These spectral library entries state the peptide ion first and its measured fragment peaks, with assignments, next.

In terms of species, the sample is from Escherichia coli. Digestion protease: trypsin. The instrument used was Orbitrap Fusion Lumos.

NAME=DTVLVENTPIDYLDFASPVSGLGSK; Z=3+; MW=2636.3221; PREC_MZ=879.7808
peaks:
166.123   18% / 169.134   14% / 178.284   82% / 178.289   69% / 183.149   17% /
185.165   14% / 217.082   18% b2 / 244.093   24% int EN / 251.103   14% int DY-28 / 279.097   17% int DY /
284.161   16% int SPV / 291.166   18% y3 / 298.140   64% b3-18 / 316.150   43% b3 / 326.171   35% int PID /
360.199   15% / 404.251   17% y4 / 427.219   12% int TPID / 429.235   33% b4 / 461.273   18% y5 /
475.227   16% / 528.302   13% b5 / 548.304   51% y6 / 607.284   16% / 717.345   22% int PIDYLD /
727.313   18% / 744.394   9% / 744.425   83% y8 / 831.457   83% y9 / 872.435   22% b8 /
902.496   42% y10 / 1049.561   21% y11 / 1164.589   37% y12 / 1213.559   100% / 1326.644   18%
END
ID confidence: firm

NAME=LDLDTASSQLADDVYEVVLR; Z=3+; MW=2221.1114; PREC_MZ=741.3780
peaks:
175.119   22% y1 / 178.285   17% / 185.165   5% / 201.123   8% a2 / 216.098   6% int SQ /
229.118   14% b2 / 265.118   5% int YE-28 / 271.176   5% y2-17 / 288.203   10% y2 / 293.113   9% int YE /
299.061   13% / 302.098   12% int ADD / 359.028   7% / 387.271   18% y3 / 392.182   4% int VYE /
415.036   5% / 457.206   4% / 457.230   7% b4 / 486.340   36% y4 / 498.219   6% /
516.230   6% / 558.278   5% b5 / 611.303   5% b6-18 / 615.382   39% y5 / 629.314   11% b6 /
716.346   6% b7 / 778.445   100% y6 / 820.404   4% / 877.416   10% / 877.515   23% y7 /
913.426   11% b9-18 / 931.438   15% b9 / 992.540   19% y8 / 1007.463   4% / 1008.468   5% /
1044.520   7% b10 / 1107.569   39% y9 / 1178.606   35% y10 / 1291.689   10% y11 / 1345.613   5% b13
END
ID confidence: firm

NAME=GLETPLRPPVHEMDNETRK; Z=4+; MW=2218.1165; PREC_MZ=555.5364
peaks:
171.113   35% b2 / 185.092   15% / 195.088   9% / 203.102   20% int ET-28 / 213.087   15% int ET-18 /
231.097   13% int ET / 300.155   8% b3 / 385.245   8% / 399.242   18% / 404.261   21% y3 /
449.766   8% / 463.764   21% / 470.272   24% / 504.004   9% / 564.281   15% /
580.262   31% y9^2 / 601.310   10% / 606.981   100% y15^3 / 626.323   10% / 634.977   13% /
640.663   43% y16^3 / 647.346   19% y5 / 660.419   18% int PLRPPV / 671.669   10% / 672.003   33% /
677.673   48% / 683.677   44% y17^3 / 726.849   25% y12^2 / 761.467   11% / 762.374   22% y6 /
765.320   10% / 845.921   13% / 861.440   9% y14^2 / 872.500   14% / 890.509   18% /
893.414   38% y7 / 894.361   13% / 909.967   68% y15^2 / 951.457   10% / 1022.456   39% y8
END
ID confidence: firm